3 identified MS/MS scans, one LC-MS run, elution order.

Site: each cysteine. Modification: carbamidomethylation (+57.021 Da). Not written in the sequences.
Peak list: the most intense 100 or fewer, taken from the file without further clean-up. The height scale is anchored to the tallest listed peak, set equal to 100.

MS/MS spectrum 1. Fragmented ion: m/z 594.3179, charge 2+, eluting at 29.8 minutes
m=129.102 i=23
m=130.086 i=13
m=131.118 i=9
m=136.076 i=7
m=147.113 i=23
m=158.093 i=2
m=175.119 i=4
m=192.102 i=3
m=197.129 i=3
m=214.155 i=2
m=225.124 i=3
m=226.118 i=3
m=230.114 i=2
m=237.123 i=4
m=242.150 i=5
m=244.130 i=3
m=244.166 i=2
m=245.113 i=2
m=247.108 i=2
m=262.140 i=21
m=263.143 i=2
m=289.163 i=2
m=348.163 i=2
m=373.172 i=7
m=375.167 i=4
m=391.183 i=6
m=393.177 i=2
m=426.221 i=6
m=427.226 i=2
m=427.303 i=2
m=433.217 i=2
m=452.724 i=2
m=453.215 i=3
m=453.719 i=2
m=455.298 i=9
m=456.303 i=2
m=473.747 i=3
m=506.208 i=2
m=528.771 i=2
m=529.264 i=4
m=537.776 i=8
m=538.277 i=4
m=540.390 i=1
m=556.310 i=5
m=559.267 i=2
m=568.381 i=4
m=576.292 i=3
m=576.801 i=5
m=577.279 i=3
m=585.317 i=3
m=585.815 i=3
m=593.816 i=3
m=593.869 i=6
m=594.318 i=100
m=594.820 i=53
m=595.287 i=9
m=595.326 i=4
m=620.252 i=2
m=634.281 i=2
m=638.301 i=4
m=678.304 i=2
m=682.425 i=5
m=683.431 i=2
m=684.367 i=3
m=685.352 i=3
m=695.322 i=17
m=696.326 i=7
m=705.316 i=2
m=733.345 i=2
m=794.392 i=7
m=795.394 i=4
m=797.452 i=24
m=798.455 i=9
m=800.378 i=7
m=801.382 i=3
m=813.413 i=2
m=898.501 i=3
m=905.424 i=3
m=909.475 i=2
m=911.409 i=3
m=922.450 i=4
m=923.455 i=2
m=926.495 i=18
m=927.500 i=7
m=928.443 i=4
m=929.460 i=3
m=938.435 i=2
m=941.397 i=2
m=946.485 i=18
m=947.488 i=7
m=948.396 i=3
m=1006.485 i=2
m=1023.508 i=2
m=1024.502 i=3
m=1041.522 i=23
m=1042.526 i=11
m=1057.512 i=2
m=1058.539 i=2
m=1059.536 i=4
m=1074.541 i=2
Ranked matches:
- LQGK[Dimethyl]INDEDK (confidence 0.90)
Taxon: Homo sapiens
Residues whose order the peaks leave open: G3-K4
Assignments: y1-H2O (129.102); y1-NH3 (130.086); y1 (147.113); a2 (214.155); b2-NH3 (225.124); b2 (242.150); y2-H2O (244.130); y2-NH3 (245.113); y2 (262.140); y2 13C (263.143); y3-H2O (373.172); y3 (391.183); a4 (427.303); b4 (455.298); b4 13C (456.303); y8++ (473.747); y4 (506.208); y9-H2O++ (528.771); y9-NH3++ (529.264); y9++ (537.776); y9++ 13C (538.277); a5 (540.390); b5 (568.381); p-H2O++ (585.317); p-H2O++ 13C (585.815); p++ (594.318); p++ 13C (594.820); p++ 13C2 (595.326); y5 (620.252); b6 (682.425); b6 13C (683.431); b7 (797.452); b7 13C (798.455); a8 (898.501); b8-NH3 (909.475); b8 (926.495); b8 13C (927.500); y8-NH3 (929.460); y8 (946.485); y8 13C (947.488); b9-H2O (1023.508); b9-NH3 (1024.502); b9 (1041.522); b9 13C (1042.526); y9-NH3 (1057.512); y9 (1074.541)

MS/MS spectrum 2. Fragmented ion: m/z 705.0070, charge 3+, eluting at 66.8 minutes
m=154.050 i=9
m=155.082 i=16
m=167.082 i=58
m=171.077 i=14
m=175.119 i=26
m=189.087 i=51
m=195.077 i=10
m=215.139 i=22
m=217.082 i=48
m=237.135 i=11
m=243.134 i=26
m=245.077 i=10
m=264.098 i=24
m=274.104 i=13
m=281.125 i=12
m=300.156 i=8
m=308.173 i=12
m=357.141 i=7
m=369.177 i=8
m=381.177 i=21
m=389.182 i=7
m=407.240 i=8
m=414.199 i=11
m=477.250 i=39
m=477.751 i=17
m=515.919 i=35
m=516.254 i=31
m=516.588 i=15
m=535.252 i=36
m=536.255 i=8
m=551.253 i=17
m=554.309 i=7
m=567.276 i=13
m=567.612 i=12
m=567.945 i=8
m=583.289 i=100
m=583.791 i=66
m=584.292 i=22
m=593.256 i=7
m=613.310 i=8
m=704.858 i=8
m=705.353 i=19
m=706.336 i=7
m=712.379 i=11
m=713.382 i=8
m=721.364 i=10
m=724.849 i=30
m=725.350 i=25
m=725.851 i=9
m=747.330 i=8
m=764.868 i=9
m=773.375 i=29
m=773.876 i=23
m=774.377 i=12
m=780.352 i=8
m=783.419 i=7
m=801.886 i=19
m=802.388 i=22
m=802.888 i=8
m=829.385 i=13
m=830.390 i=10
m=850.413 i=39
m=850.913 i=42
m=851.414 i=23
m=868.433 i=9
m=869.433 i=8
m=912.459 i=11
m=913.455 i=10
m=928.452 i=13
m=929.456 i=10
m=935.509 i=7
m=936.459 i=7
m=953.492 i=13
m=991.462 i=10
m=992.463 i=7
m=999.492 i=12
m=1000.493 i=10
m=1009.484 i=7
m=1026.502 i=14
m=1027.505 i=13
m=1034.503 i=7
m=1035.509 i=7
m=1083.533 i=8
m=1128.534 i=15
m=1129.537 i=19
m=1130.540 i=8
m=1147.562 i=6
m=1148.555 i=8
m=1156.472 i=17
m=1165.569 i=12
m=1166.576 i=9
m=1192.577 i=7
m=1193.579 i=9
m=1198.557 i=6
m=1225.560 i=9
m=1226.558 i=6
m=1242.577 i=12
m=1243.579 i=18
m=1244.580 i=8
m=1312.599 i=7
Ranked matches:
- LEGNPGPPADPDGGPRPQADR (confidence 0.99)
Taxon: Homo sapiens
Termini: one end was not made by the enzyme
Residues whose order the peaks leave open: L1-E2, P8-D10, P11-D12, G13-D20
Assignments: y1 (175.119); a2 (215.139); b2 (243.134); b3 (300.156); PPAD internal (381.177); b4 (414.199); y9++ (477.250); y9++ 13C (477.751); PGPPAD internal (535.252); PGPPAD internal 13C (536.255); y11++ (583.289); y11++ 13C (583.791); y11++ 13C2 (584.292); PPADPD internal (593.256); y14++ (724.849); y14++ 13C (725.350); y14++ 13C2 (725.851); y15-NH3++ (764.868); y15++ (773.375); y15++ 13C (773.876); y15++ 13C2 (774.377); y16++ (801.886); y16++ 13C (802.388); y16++ 13C2 (802.888); y17++ (850.413); y17++ 13C (850.913); y17++ 13C2 (851.414); y9-NH3 (936.459); y9 (953.492); y20-H2O++ (991.462); y11-H2O (1147.562); y11-NH3 (1148.555); y11 (1165.569); y11 13C (1166.576)

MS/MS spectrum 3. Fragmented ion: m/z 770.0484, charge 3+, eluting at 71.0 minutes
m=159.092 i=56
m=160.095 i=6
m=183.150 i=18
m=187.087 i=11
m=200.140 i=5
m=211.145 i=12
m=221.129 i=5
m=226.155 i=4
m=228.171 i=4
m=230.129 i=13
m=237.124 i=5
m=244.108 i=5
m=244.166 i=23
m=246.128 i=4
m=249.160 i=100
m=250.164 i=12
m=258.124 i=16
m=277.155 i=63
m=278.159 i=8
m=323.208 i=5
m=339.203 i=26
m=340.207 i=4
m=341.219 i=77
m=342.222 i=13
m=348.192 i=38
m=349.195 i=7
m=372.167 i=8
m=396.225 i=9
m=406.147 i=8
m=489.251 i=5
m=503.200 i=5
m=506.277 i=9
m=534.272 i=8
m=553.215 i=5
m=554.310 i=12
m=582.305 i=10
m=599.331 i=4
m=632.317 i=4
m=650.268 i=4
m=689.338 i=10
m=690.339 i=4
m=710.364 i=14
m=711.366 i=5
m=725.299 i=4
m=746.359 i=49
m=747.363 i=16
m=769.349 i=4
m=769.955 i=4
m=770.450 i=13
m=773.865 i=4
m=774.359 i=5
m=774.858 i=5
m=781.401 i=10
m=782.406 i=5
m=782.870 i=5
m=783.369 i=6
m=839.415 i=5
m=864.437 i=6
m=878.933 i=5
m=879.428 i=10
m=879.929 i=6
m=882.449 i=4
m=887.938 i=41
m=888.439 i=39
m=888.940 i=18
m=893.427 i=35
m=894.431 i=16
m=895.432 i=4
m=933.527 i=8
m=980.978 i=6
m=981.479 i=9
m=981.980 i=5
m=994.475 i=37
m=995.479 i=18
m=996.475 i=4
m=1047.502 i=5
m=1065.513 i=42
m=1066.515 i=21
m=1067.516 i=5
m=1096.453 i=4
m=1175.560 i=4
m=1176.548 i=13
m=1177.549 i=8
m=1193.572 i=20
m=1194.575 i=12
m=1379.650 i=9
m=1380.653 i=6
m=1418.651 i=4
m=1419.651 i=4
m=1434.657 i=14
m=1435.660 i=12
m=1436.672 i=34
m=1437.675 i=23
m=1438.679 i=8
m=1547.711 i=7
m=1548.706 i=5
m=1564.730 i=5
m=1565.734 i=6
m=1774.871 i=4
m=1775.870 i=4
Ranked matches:
- YIAWPLQGWQATFGGGD[Dehydrated]HPPK (confidence 0.85)
Taxon: Schistosoma japonicum
Residues whose order the peaks leave open: Y1-I2, G16-H18, P20-K21
Assignments: Imm-W (159.092); Imm-W 13C (160.095); PL-CO internal (183.150); PL internal (211.145); y2-H2O (226.155); AW-CO internal (230.129); GW internal (244.108); y2 (244.166); a2 (249.160); a2 13C (250.164); AW internal (258.124); b2 (277.155); b2 13C (278.159); y3-H2O (323.208); PLQ internal (339.203); PLQ internal 13C (340.207); y3 (341.219); y3 13C (342.222); b3 (348.192); b3 13C (349.195); QGW internal (372.167); PLQG internal (396.225); a4 (506.277); b4 (534.272); PLQGW internal (582.305); y6 (632.317); y7 (689.338); y7 13C (690.339); PLQGWQ internal (710.364); PLQGWQ internal 13C (711.366); y8 (746.359); y8 13C (747.363); y15-H2O++ (773.865); y15-NH3++ (774.359); y15-NH3++ 13C (774.858); y15++ (782.870); y15++ 13C (783.369); y16++ (839.415); y17-H2O++ (878.933); y17-NH3++ (879.428); y17-NH3++ 13C (879.929); y17++ (887.938); y17++ 13C (888.439); y17++ 13C2 (888.940); y9 (893.427); y9 13C (894.431); y9 13C2 (895.432); y18++ (980.978); y18++ 13C (981.479); y18++ 13C2 (981.980); y10 (994.475); y10 13C (995.479); y10 13C2 (996.475); y11-H2O (1047.502); y11 (1065.513); y11 13C (1066.515); y11 13C2 (1067.516); y12-H2O (1175.560); y12-NH3 (1176.548); y12-NH3 13C (1177.549); y12 (1193.572); y12 13C (1194.575); y13 (1379.650); y13 13C (1380.653); y14-H2O (1418.651); y14-H2O 13C (1419.651); y14 (1436.672); y14 13C (1437.675); y14 13C2 (1438.679); y15-NH3 (1547.711); y15-NH3 13C (1548.706); y15 (1564.730); y15 13C (1565.734); y17 (1774.871); y17 13C (1775.870)

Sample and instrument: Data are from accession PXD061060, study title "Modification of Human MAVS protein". The sample was taken from Homo sapiens. HEK293 cells transfected with MAVS plasmid 24 h; MAVS immunoprecipitated, SDS-PAGE band excised, DTT/iodoacetamide, trypsin in-gel digestion; C18 nanoLC 85-min gradient, Ultimate 3000 coupled to Orbitrap Exploris 480. The sample: strain: HEK293; material: immunoprecipitated MAVS protein gel band; genotype: MAVS overexpression (plasmid transfection); time: 24 h after transfection; extract: MAVS immunoprecipitation, in-gel trypsin digest. Cleaved with trypsin. Which instrument and fragmentation? Orbitrap Exploris 480 and HCD.